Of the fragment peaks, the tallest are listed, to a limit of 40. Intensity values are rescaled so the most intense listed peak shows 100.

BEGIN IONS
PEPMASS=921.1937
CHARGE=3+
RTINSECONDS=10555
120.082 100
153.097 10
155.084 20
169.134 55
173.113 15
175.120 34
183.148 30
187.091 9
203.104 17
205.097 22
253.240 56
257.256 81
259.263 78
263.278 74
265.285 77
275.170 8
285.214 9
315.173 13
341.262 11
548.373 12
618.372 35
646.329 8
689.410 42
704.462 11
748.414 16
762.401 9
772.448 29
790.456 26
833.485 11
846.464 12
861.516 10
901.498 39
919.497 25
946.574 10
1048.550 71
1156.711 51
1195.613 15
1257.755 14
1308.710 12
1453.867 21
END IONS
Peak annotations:
y1 +R 175.120
y7 833.485
y8 +L 946.574
y10 +PI 1156.711
y11 +T 1257.755
y13 +PV 1453.867
b3 +[TMTpro]-AEL 618.372
b4 +A 689.410
b5 +T 790.456
b6 +E 919.497
b7 +E 1048.550
b8 +F 1195.613
b9 +L 1308.710
b5-H2O 772.448
b6-H2O 901.498
int GF 205.097
F immonium 120.082
Matches: {"[TMTpro]-AELATEEFLPVTPILEGFVILR": 0.99}
Precursor mass error: -1.6 ppm | Cleavages seen: 12 of 21 | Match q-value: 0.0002 | Residues whose order the peaks leave open: A1-L3, P10-V11, P13-I14, E16-L21

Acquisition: Taxonomy: Cricetulus griseus. Recorded for this sample: run type: fraction series; strain: CHO-K1 GS; material: cells; extract: tryptic peptides, high pH reversed-phase fraction; fraction: fraction 3. Protein digestion was performed with trypsin. Mass spectrometer used: timsTOF Pro.